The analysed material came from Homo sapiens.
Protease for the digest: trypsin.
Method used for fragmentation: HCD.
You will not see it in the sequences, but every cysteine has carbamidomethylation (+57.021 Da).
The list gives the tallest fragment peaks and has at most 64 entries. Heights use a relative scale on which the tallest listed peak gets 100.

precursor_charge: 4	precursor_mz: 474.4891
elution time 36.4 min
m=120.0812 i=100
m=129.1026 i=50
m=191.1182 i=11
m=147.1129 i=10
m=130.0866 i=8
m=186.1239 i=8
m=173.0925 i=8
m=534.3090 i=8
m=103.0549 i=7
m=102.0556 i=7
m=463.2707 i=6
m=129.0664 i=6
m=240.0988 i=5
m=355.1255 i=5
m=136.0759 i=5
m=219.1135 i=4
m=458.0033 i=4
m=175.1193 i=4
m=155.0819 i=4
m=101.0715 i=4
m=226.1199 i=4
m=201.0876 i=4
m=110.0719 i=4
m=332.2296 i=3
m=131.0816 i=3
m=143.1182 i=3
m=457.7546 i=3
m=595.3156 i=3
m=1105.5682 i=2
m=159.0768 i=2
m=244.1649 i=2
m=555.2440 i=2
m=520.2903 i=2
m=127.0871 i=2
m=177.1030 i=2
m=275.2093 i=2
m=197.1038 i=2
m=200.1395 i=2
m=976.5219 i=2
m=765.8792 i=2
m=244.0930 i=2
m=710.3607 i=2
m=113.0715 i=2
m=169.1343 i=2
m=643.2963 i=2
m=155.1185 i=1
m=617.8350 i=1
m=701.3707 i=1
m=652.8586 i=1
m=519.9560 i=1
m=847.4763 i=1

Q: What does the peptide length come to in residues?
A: Residue count: 17.

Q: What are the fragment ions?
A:
147.1129 → y1 +K
275.2093 → y2 +K
332.2296 → y3 +G
463.2707 → y4 +M
534.3090 → y5 +A
847.4763 → y8 +ANK
976.5219 → y9 +E
1105.5682 → y10 +E
652.8586 → y12(2+) +AK
710.3607 → y13(2+) +D
219.1135 → b2 +FA
129.1026 → y1-18
130.0866 → y1-17
701.3707 → y13-18(2+)
765.8792 → y14-17(2+)
191.1182 → a2
173.0925 → internal-AE-28
186.1239 → internal-GK
200.1395 → internal-AK
201.0876 → internal-AE
244.0930 → internal-QD
101.0715 → imm(Q)
102.0556 → imm(E)
120.0812 → imm(F)

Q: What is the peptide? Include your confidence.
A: FAEQDAKEEANKAMGKK (prob. 99%)